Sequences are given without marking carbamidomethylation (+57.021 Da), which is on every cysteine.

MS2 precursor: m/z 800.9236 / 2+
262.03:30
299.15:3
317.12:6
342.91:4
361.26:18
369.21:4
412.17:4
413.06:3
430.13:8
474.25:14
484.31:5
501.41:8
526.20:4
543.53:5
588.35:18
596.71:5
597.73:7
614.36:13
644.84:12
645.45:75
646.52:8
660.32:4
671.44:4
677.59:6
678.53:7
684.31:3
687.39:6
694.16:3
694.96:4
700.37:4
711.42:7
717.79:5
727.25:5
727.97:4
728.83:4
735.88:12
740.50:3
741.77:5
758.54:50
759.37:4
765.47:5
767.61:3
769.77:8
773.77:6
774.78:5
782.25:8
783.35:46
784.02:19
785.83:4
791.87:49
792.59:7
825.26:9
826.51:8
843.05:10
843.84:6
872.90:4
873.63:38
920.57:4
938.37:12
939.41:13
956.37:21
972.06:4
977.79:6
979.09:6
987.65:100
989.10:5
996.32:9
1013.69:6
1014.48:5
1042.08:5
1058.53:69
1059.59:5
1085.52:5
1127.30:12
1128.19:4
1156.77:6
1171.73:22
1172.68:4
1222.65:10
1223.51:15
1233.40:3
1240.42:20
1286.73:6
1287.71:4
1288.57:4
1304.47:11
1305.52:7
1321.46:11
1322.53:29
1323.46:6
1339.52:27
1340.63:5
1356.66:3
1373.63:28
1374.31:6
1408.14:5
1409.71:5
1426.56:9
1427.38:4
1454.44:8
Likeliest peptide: INSDLANDLGNLVSR - 0.99
Modified residues: none
Mass error: +6.9 ppm
Intensity explained: 68%
From protein: Methionine--tRNA ligase (metG, A0A136WIV1)
Location: 346-360
Taxon: Anaerotignum neopropionicum
Precursor neutral mass: 1599.833 Da
Ion assignments: [(262.03, "y2"), (361.26, "y3"), (412.17, "b4-H2O"), (430.13, "b4"), (474.25, "y4"), (526.20, "b5-NH3"), (588.35, "y5"), (614.36, "b6"), (645.45, "y6"), (646.52, "y6 isotope"), (700.37, "a7"), (711.42, "b7-NH3"), (740.50, "y7-H2O"), (758.54, "y7"), (759.37, "y7 isotope"), (791.87, "parent-H2O²⁺"), (825.26, "b8-H2O"), (873.63, "y8"), (938.37, "b9-H2O"), (939.41, "b9-NH3"), (956.37, "b9"), (987.65, "y9"), (996.32, "b10-NH3"), (1058.53, "y10"), (1059.59, "y10 isotope"), (1127.30, "b11"), (1128.19, "b11 isotope"), (1171.73, "y11"), (1172.68, "y11 isotope"), (1222.65, "b12-H2O"), (1223.51, "b12-NH3"), (1240.42, "b12"), (1286.73, "y12"), (1287.71, "y12 isotope"), (1322.53, "b13-NH3"), (1323.46, "b13-NH3 isotope"), (1339.52, "b13"), (1340.63, "b13 isotope"), (1356.66, "y13-NH3"), (1373.63, "y13"), (1409.71, "b14-NH3"), (1426.56, "b14"), (1427.38, "b14 isotope")]

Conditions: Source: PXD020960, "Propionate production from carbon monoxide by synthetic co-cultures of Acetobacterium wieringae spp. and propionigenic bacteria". The study's record names Acetobacterium wieringae and Anaerotignum neopropionicum DSM 3847. The sample: strain: Acetobacterium wieringae strain JM + Anaerotignum neopropionicum DSM 3847; material: cell pellet; treatment: carbon monoxide with 20 mM acetate; medium: basal medium with 1 mM formate, 0.1 g/L yeast extract, 20 mM acetate, CO/N2/CO2 (50:30:20) headspace; time: day 15; extract: SDS lysate, in-gel trypsin digest; fraction: gel slice 2. Cleavage enzyme: trypsin. Acquisition details: instrument LTQ Orbitrap, fragmentation CID. Fragments were measured at unit resolution, so match them within 0.5 m/z.